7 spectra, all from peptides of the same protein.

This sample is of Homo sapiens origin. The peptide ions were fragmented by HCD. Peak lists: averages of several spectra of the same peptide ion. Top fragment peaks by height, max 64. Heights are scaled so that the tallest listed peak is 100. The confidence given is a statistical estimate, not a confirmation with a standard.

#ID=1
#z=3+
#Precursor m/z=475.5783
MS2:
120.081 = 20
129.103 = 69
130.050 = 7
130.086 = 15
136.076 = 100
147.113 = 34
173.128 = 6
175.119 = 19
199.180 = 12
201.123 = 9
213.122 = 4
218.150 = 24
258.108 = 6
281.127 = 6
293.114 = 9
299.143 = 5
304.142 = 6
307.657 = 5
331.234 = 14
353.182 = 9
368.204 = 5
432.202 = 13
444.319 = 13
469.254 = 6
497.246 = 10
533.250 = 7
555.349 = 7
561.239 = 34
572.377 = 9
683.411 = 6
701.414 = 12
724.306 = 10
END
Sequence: M[+15.9949]RQEYEQLIAK
How sure: firm, 99%
Assigned peaks: y1-H2O = 129.103, y1-NH3 = 130.086, imm. Y = 136.076, y1 = 147.113, y2-NH3 = 201.123, y2 = 218.150, internal QE = 258.108, b4^2 = 281.127, internal EY = 293.114, b2 = 304.142, y3 = 331.234, b3-CH4SO = 368.204, b3 = 432.202, y4 = 444.319, b4-CH4SO = 497.246, y5-NH3 = 555.349, y5 = 572.377, y6-H2O = 683.411, y6 = 701.414, b5 = 724.306

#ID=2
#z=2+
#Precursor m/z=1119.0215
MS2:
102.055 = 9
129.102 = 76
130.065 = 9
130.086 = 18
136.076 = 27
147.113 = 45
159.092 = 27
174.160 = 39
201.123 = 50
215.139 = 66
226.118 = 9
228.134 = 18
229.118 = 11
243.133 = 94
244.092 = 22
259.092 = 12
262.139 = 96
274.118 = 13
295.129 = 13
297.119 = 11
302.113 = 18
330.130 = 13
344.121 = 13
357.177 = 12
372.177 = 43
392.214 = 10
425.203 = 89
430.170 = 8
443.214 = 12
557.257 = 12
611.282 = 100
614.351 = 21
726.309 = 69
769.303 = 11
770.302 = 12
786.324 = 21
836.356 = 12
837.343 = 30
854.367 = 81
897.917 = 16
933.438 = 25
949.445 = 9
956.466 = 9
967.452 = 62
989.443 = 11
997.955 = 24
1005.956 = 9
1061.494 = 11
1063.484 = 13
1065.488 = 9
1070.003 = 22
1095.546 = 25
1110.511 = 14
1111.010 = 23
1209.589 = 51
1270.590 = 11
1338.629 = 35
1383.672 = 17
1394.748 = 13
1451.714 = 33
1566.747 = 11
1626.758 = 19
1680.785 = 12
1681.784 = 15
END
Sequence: LEEANNDLENKIQDWYDK
How sure: firm, 99%
Assigned peaks: imm. E = 102.055, y1-H2O = 129.102, y1-NH3 = 130.086, imm. Y = 136.076, y1 = 147.113, imm. W = 159.092, internal DL-CO = 201.123, a2 = 215.139, internal DL = 229.118, b2 = 243.133, internal EN = 244.092, internal EE = 259.092, y2 = 262.139, internal DW-CO = 274.118, internal DW = 302.113, internal EEA = 330.130, internal NND = 344.121, internal LEN = 357.177, b3 = 372.177, y3 = 425.203, internal QDW = 430.170, b4 = 443.214, b5 = 557.257, y4 = 611.282, y5 = 726.309, b7-NH3 = 769.303, b7 = 786.324, y6-H2O = 836.356, y6-NH3 = 837.343, y6 = 854.367, y14^2 = 897.917, y15^2 = 933.438, y7-H2O = 949.445, y7 = 967.452, y16-NH3^2 = 989.443, y16^2 = 997.955, y8 = 1095.546, prec-NH3^2 = 1110.511, prec-NH3^2 isotope = 1111.010, y9 = 1209.589, b11 = 1270.590, y10 = 1338.629, b12 = 1383.672, y11 = 1451.714, y12 = 1566.747, b14 = 1626.758, y13 = 1680.785, y13 isotope = 1681.784

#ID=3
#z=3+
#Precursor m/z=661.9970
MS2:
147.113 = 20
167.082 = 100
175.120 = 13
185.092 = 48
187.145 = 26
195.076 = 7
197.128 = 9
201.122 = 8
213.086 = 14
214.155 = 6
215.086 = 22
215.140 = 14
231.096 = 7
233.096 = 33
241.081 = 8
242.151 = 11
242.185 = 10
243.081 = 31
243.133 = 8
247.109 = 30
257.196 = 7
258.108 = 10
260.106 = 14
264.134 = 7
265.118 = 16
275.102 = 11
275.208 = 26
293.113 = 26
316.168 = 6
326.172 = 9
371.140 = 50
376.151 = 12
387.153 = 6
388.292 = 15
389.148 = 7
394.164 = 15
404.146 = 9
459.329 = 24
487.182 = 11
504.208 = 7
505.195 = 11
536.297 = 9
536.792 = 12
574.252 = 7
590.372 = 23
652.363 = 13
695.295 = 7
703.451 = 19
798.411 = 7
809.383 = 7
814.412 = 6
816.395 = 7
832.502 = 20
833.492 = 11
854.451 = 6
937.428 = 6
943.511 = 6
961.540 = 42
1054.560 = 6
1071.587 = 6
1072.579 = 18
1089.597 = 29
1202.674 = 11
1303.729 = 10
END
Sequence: EMQYETLQEELMALKK
How sure: firm, 99%
Assigned peaks: y1 = 147.113, internal TL-CO = 187.145, internal TL-H2O = 197.128, internal ET-H2O = 213.086, internal LQ-CO = 214.155, internal TL = 215.140, internal ET = 231.096, a2 = 233.096, internal LQ = 242.151, internal LK = 242.185, b2-H2O = 243.081, internal EL = 243.133, y2-H2O = 257.196, internal QE = 258.108, internal MQ = 260.106, internal YE-CO = 265.118, internal YE-H2O = 275.102, y2 = 275.208, internal YE = 293.113, internal LMA = 316.168, b3-H2O = 371.140, internal YET-H2O = 376.151, internal QEE = 387.153, y3 = 388.292, b3 = 389.148, internal YET = 394.164, y4 = 459.329, y9-H2O^2 = 536.297, y9-NH3^2 = 536.792, y5 = 590.372, y11^2 = 652.363, y6 = 703.451, y13^2 = 798.411, y7 = 832.502, y7 isotope = 833.492, y8-H2O = 943.511, y8 = 961.540, y9-H2O = 1071.587, y9-NH3 = 1072.579, y9 = 1089.597, y10 = 1202.674, y11 = 1303.729

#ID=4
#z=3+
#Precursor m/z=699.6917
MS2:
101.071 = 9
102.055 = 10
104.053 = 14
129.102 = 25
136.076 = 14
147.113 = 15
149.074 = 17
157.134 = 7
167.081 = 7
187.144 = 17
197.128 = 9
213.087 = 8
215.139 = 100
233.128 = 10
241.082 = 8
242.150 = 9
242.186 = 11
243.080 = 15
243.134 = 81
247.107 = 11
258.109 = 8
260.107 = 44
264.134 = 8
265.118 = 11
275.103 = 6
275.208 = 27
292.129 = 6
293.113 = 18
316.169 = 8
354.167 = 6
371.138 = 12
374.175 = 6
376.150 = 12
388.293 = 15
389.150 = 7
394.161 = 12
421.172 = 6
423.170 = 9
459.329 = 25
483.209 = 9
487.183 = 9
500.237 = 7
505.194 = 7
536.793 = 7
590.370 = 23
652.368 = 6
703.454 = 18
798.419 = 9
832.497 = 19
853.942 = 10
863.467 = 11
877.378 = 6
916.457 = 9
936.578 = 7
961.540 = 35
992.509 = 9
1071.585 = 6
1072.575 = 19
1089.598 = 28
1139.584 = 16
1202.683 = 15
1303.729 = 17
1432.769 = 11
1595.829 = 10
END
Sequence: LEMQYETLQEELMALKK
How sure: firm, 99%
Assigned peaks: imm. Q = 101.071, imm. E = 102.055, imm. M = 104.053, y1-H2O = 129.102, imm. Y = 136.076, y1 = 147.113, a2 = 215.139, internal LQ = 242.150, internal LK = 242.186, b2 = 243.134, internal QE = 258.109, internal MQ = 260.107, internal QY-CO = 264.134, internal YE-CO = 265.118, internal YE-H2O = 275.103, y2 = 275.208, internal QY = 292.129, internal YE = 293.113, internal LMA = 316.169, internal EMQ-H2O = 371.138, b3 = 374.175, internal YET-H2O = 376.150, y3 = 388.293, internal EMQ = 389.150, internal YET = 394.161, internal QYE = 421.172, internal MQY = 423.170, y4 = 459.329, internal LQEE = 500.237, y9-NH3^2 = 536.793, y5 = 590.370, y11^2 = 652.368, y6 = 703.454, y13^2 = 798.419, y7 = 832.497, y14-NH3^2 = 853.942, b7-H2O = 877.378, y8 = 961.540, y9-H2O = 1071.585, y9-NH3 = 1072.575, y9 = 1089.598, y10 = 1202.683, y11 = 1303.729, y12 = 1432.769, y13 = 1595.829

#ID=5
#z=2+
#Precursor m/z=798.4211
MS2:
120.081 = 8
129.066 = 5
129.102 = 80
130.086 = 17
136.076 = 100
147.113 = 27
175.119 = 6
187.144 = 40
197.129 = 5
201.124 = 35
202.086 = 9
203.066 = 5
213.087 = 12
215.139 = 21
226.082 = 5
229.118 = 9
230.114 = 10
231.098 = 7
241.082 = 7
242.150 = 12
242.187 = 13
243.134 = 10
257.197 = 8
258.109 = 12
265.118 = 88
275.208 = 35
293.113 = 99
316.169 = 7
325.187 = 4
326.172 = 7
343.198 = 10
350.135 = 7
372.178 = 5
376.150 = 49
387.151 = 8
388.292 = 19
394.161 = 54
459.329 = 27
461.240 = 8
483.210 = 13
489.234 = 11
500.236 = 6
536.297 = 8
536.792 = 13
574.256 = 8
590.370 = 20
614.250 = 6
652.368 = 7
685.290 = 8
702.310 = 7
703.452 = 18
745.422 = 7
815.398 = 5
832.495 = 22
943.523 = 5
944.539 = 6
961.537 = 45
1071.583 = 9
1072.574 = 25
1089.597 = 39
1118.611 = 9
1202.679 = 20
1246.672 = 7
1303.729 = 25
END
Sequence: YETLQEELMALKK
How sure: firm, 99%
Assigned peaks: y1-H2O = 129.102, y1-NH3 = 130.086, imm. Y = 136.076, y1 = 147.113, internal TL-CO = 187.144, internal TL-H2O = 197.129, internal ET-H2O = 213.087, internal TL = 215.139, internal QE-CO = 230.114, internal ET = 231.098, internal LQ = 242.150, internal LK = 242.187, internal EL = 243.134, y2-H2O = 257.197, internal QE = 258.109, a2 = 265.118, y2 = 275.208, b2 = 293.113, internal LMA = 316.169, internal TLQ-H2O = 325.187, internal TLQ = 343.198, internal EEL = 372.178, b3-H2O = 376.150, internal QEE = 387.151, y3 = 388.292, b3 = 394.161, y4 = 459.329, b4-H2O = 489.234, internal LQEE = 500.236, y9-H2O^2 = 536.297, y9-NH3^2 = 536.792, y5 = 590.370, y11^2 = 652.368, y6 = 703.452, y7 = 832.495, y8-H2O = 943.523, y8-H2O isotope = 944.539, y8 = 961.537, y9-H2O = 1071.583, y9-NH3 = 1072.574, y9 = 1089.597, y10 = 1202.679, y11 = 1303.729

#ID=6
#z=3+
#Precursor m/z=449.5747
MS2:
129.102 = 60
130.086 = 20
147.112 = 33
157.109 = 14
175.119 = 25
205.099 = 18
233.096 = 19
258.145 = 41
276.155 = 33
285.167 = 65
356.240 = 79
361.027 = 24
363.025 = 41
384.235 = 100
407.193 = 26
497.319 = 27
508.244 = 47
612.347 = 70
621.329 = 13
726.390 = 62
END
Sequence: RQVLDNLTMEK
How sure: firm, 99%
Assigned peaks: y1-H2O = 129.102, y1-NH3 = 130.086, y1 = 147.112, internal TM-CO = 205.099, internal TM = 233.096, y2-H2O = 258.145, y2 = 276.155, b2 = 285.167, a3 = 356.240, b3 = 384.235, y3 = 407.193, b4 = 497.319, y4 = 508.244, b5 = 612.347, y5 = 621.329, b6 = 726.390

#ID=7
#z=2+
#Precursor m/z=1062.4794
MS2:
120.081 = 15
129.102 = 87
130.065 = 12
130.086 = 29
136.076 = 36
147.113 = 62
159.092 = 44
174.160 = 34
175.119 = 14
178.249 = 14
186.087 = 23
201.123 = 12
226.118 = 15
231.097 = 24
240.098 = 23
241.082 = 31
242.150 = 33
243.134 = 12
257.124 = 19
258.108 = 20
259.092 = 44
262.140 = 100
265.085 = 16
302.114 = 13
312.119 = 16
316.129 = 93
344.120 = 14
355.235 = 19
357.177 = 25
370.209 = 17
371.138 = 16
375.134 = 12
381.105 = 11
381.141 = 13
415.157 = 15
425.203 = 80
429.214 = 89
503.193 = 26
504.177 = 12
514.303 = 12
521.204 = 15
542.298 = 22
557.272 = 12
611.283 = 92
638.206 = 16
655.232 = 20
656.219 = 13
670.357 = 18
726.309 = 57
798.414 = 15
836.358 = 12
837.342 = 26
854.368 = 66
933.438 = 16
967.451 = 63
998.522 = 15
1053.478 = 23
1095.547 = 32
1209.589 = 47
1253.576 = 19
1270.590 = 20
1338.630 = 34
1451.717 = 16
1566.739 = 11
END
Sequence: EEANNDLENKIQDWYDK
How sure: firm, 99%
Assigned peaks: y1-H2O = 129.102, y1-NH3 = 130.086, imm. Y = 136.076, y1 = 147.113, imm. W = 159.092, internal AN = 186.087, a2 = 231.097, b2-H2O = 241.082, internal IQ = 242.150, internal LE = 243.134, b2 = 259.092, y2 = 262.140, internal DW = 302.114, b3-H2O = 312.119, internal NND = 344.120, internal LEN = 357.177, internal ANND = 415.157, y3 = 425.203, y4 = 611.283, b6-H2O = 655.232, b6-NH3 = 656.219, y5 = 726.309, y6-H2O = 836.358, y6-NH3 = 837.342, y6 = 854.368, y15^2 = 933.438, y7 = 967.451, prec-H2O^2 = 1053.478, y8 = 1095.547, y9 = 1209.589, b11 = 1270.590, y10 = 1338.630, y11 = 1451.717, y12 = 1566.739

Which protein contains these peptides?
Keratin, type I cytoskeletal 9 (KRT9, P35527).

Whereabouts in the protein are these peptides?
LEEANNDLENKIQDWYDK (174-191), EEANNDLENKIQDWYDK (175-191), RQVLDNLTMEK (261-271), LEMQYETLQEELMALKK (274-290), EMQYETLQEELMALKK (275-290), YETLQEELMALKK (278-290), MRQEYEQLIAK (326-336).

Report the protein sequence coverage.
The peptides include 57 of the 623 residues of the protein (9%).